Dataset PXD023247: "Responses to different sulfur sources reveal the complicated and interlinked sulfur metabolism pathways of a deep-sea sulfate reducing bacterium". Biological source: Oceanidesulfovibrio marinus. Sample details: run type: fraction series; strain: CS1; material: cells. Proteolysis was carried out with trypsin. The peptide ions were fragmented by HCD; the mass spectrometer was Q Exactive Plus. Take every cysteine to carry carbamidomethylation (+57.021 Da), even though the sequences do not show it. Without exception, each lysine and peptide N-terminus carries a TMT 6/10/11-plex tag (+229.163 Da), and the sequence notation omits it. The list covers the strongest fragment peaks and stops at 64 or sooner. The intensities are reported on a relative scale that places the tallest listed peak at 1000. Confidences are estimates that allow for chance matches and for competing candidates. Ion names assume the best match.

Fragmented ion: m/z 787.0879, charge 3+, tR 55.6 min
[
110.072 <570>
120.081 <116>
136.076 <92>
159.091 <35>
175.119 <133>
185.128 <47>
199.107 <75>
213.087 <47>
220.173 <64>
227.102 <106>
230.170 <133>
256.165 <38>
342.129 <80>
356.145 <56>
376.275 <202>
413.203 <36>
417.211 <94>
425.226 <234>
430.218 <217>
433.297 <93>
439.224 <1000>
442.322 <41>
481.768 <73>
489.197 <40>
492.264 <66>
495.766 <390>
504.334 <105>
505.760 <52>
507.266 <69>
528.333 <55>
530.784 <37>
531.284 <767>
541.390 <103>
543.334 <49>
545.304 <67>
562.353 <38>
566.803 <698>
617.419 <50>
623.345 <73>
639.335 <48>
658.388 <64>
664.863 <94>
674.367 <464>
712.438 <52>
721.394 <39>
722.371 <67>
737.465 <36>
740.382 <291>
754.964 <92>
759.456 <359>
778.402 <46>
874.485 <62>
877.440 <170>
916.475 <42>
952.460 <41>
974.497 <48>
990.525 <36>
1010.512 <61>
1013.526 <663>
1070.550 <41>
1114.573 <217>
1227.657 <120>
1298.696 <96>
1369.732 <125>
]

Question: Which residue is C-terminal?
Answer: Arginine (R)

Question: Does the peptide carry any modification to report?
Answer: The answer is no.

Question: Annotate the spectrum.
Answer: y1 +R at 175.119 | y5 at 545.304 | y6 +I at 658.388 | y8 +EE at 916.475 | y9 +P at 1013.526 | y9^2+ at 507.266 | y10 +T at 1114.573 | y11 +L at 1227.657 | y12 +A at 1298.696 | y13 +A at 1369.732 | b2 +FD at 492.264 | b3 +F at 639.335 | b4 +T at 740.382 | b5 +H at 877.440 | b5^2+ at 439.224 | b6 +I at 990.525 | b6^2+ at 495.766 | b7^2+ +A at 531.284 | b8^2+ +A at 566.803 | b9^2+ +L at 623.345 | b4-H2O at 722.371 | b5-H2O^2+ at 430.218 | b10-H2O^2+ at 664.863 | int(IA) at 185.128 | int(TP) at 199.107 | int(PE) at 227.102 | int(IAA) at 256.165 | int(PEE) at 356.145 | imm H at 110.072 | imm F at 120.081 | tag ion at 230.170

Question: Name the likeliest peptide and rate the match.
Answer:
* FDFTHIAALTPEEIAAVER, 99%

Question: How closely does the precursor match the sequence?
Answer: Error -0.2 ppm vs. calculated m/z 787.0880.

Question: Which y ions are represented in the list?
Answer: y1, y5, y6, y8, y9, y10, y11, y12 and y13.

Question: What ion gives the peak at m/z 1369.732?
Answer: Identity of m/z 1369.732: y13 - the last 13 residues (AALTPEEIAAVER), charge 1+.